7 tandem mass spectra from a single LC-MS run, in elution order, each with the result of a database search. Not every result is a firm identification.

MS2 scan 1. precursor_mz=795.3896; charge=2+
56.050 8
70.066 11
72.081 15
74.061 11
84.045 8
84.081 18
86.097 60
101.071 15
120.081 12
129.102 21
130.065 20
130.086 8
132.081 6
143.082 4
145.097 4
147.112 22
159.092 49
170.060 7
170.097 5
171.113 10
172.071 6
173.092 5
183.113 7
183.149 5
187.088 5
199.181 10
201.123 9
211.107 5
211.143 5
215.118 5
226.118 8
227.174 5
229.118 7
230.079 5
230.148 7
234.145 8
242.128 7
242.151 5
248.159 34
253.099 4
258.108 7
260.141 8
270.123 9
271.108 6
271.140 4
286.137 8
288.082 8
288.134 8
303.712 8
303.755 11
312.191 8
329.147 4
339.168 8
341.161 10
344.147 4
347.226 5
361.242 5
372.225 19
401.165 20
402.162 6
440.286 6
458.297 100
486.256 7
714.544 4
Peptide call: LGDDLM[+15.9949]QDEVPLTK
Confidence: 99%
Calculated monoisotopic mass: 1588.7654 Da; From protein: UTP--glucose-1-phosphate uridylyltransferase (galU, A0A3F3H6T5); Neutral mass: 1588.765 Da
Annotation: y(1) 147.11, y(2) 248.16, y(3) 361.24, y(4) 458.30, b(2) 171.11, b(3) 286.14, b(4) 401.17, y(1)-18 129.10, y(1)-17 130.09, y(2)-18 230.15, y(4)-18 440.29, int PL-28 183.15, int DL-28 201.12, int PL 211.14, int DL 229.12, int GDD 288.08, int PLT 312.19, imm. P 70.07, imm. V 72.08, imm. T 74.06, imm. E-18 84.05, imm. K-17 84.08, imm. L/I 86.10, imm. Q 101.07

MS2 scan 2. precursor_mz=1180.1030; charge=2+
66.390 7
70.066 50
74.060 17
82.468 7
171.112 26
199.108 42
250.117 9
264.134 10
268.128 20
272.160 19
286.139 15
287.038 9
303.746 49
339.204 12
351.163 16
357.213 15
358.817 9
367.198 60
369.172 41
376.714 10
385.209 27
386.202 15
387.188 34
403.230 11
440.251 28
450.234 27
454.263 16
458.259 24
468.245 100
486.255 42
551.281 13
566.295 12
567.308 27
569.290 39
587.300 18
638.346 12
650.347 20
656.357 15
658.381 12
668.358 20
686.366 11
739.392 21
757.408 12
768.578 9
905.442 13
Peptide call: TPTSVTVAVPDTVANPQNYQQK at M+1
Confidence: 85%
Calculated monoisotopic mass: 2357.1863 Da; From protein: Autotransporter adhesin (Hia) (R53137_KAKDMLNK_00105, A0ABM9MMB5); Neutral mass: 2358.191 Da (M+1 peak)
Annotation: y(3) 403.23, y(4) 566.30, y(7) 905.44, b(2) 199.11, b(4) 387.19, b(5) 486.26, b(6) 587.30, b(7) 686.37, b(8) 757.41, y(3)-17 386.20, b(4)-18 369.17, b(5)-18 468.25, b(6)-18 569.29, b(7)-18 668.36, b(8)-18 739.39, a(1) 74.06, a(2) 171.11, a(3) 272.16, a(5) 458.26, a(7) 658.38, int PTS-18 268.13, int PTS 286.14, int PTSV 385.21, imm. P 70.07

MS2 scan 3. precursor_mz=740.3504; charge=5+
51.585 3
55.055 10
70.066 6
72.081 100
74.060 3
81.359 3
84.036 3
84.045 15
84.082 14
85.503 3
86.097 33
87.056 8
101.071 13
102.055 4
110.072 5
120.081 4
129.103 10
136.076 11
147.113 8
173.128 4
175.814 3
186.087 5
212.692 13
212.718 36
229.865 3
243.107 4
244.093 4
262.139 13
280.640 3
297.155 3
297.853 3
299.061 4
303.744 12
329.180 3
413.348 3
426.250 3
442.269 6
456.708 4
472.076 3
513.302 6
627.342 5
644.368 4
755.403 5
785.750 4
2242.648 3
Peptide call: KAELANQVVDQEDQDRNDIEISEHDLSLNDDK at M+2
Confidence: 20%
Close rivals: KAELANQVVDQEDQDRN[+0.9840]DIEISEHDLSLNDDK at M+1 (20%); KAELANQVVDQEDQDRNDIEISEHDLSLN[+0.9840]DDK at M+1 (15%)
Neutral mass: 3696.716 Da (M+2 peak)
Annotation (best match): y(1) 147.11, y(1)^2 74.06, y(2) 262.14, b(3) 329.18, b(4) 442.27, b(5) 513.30, b(6) 627.34, b(7) 755.40, y(1)-18 129.10, int AN 186.09, int NQ 243.11, int DQ 244.09, imm. V 72.08, imm. E-18 84.05, imm. K-17 84.08, imm. L/I 86.10, imm. N 87.06, imm. Q 101.07, imm. E 102.06, imm. H 110.07

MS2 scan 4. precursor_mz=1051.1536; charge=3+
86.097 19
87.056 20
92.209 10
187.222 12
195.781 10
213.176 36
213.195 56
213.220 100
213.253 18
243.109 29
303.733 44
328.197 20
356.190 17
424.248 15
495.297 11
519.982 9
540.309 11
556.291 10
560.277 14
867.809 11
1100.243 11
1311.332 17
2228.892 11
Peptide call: GANILAEVVGYGASSDAYHM[+15.9949]TSPAPDGEGAAR at M+1
Confidence: 60%
Neutral mass: 3150.439 Da (M+1 peak)
Annotation: y(6) 560.28, b(3) 243.11, b(4) 356.19, b(6) 540.31, a(4) 328.20, imm. L/I 86.10, imm. N 87.06

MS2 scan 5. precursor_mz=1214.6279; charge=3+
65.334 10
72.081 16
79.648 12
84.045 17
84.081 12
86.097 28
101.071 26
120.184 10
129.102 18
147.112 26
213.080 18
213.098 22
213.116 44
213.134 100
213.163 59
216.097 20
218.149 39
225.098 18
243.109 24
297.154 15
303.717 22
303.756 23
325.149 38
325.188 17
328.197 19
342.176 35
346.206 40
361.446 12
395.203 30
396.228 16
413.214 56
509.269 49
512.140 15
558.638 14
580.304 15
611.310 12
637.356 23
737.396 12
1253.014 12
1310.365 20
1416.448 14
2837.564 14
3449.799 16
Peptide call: QNVAPAGVAIQPSQGQITLDLSQLTQDGQTAYQAK at M+2
Confidence: 85%
Calculated monoisotopic mass: 3638.8540 Da; Neutral mass: 3640.862 Da (M+2 peak)
Annotation: y(1) 147.11, y(2) 218.15, y(3) 346.21, y(4) 509.27, y(5) 580.30, b(2) 243.11, b(3) 342.18, b(4) 413.21, b(8) 737.40, y(1)-18 129.10, y(3)-18 328.20, b(2)-18 225.10, b(3)-17 325.15, b(4)-18 395.20, a(1) 101.07, int SQ 216.10, int APAG 297.15, int PAGV 325.19, int PSQGQI 611.31, imm. V 72.08, imm. Q-17 84.05, imm. K-17 84.08, imm. L/I 86.10

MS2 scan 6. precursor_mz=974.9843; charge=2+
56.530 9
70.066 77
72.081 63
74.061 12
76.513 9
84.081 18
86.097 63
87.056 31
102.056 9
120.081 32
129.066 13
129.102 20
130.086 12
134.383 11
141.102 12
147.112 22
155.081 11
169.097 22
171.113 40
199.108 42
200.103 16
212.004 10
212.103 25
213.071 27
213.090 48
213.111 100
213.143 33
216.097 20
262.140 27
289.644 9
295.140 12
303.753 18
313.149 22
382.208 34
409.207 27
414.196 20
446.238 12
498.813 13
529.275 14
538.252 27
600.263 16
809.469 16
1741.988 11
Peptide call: TPNTADLGLEDLGIEFDK at M+1
Confidence: 90%
Calculated monoisotopic mass: 1946.9473 Da; Neutral mass: 1947.954 Da (M+1 peak)
Annotation: y(1) 147.11, y(2) 262.14, y(3) 409.21, y(4) 538.25, b(2) 199.11, b(3) 313.15, b(4) 414.20, b(6) 600.26, y(1)-18 129.10, y(1)-17 130.09, b(3)-18 295.14, a(1) 74.06, a(2) 171.11, int PN 212.10, int NT 216.10, imm. P 70.07, imm. K-17 84.08, imm. L/I 86.10, imm. N 87.06, imm. E 102.06, imm. F 120.08

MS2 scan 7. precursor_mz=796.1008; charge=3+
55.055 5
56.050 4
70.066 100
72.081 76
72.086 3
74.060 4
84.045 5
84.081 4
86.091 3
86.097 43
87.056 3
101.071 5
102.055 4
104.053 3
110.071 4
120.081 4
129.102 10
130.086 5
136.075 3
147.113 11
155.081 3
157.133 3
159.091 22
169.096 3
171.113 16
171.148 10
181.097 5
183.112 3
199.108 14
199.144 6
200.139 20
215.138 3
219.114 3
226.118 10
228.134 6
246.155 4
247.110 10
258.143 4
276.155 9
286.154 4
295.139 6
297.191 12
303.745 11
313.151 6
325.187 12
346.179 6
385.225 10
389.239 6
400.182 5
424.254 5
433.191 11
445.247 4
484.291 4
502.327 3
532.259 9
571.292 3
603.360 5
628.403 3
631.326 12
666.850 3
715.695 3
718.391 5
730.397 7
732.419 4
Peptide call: VVWVM[+15.9949]VPAGVPTNSTIDTLIEK at M+1
Confidence: 90%
Close rivals: VVWVM[+15.9949]VPAGVPTN[+0.9840]STIDTLIEK (5%)
Calculated monoisotopic mass: 2384.2661 Da; From protein: 6-phosphogluconate dehydrogenase (FTRO_0030920, A0A3F3H2I4); Neutral mass: 2385.281 Da (M+1 peak)
Annotation (best match): y(1) 147.11, y(1)^2 74.06, y(2) 276.16, y(3) 389.24, y(4) 502.33, y(6) 718.39, b(2) 199.14, b(3) 385.23, b(4) 484.29, b(5) 631.33, b(6) 730.40, y(1)-18 129.10, y(1)-17 130.09, y(2)-18 258.14, a(2) 171.15, int PA 169.10, int PT-28 171.11, int PT-18 181.10, int PT 199.11, int TI 215.14, int VM[+15.9949]-28 219.11, int PAG 226.12, int AGV 228.13, int VM[+15.9949] 247.11, int VW 286.15, int PTN-18 295.14, int PTN 313.15, int VPAG 325.19, int VM[+15.9949]V 346.18, int PTNS 400.18, int WVM[+15.9949] 433.19, int VWVM[+15.9949] 532.26, imm. P 70.07, imm. V 72.08, imm. E-18 84.05, imm. K-17 84.08, imm. L/I 86.10, imm. N 87.06, imm. E 102.06, imm. M 104.05, imm. W 159.09

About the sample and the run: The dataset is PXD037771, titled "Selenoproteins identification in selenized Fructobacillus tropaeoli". Taxonomy: Fructobacillus tropaeoli. The study examines how the lactic acid bacterium Fructobacillus tropaeoli CRL 2034 makes selenoproteins. Cells were grown with 0 or 5 ppm selenium, and their cell-free extracts were separated by size-exclusion chromatography with selenium detection by ICP-MS. The main selenium peak was then digested and analysed by shotgun proteomics. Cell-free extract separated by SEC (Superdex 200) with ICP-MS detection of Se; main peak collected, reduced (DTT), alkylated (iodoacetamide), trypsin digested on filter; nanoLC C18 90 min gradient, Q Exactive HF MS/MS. Sample details: strain: CRL 2034; material: cell-free extract; medium: MRSf; time: 24 h growth; extract: size-exclusion chromatography selenium peak fraction, trypsin digest. Enzyme: trypsin. The mass spectrometer used was Q Exactive HF, with HCD as the fragmentation method.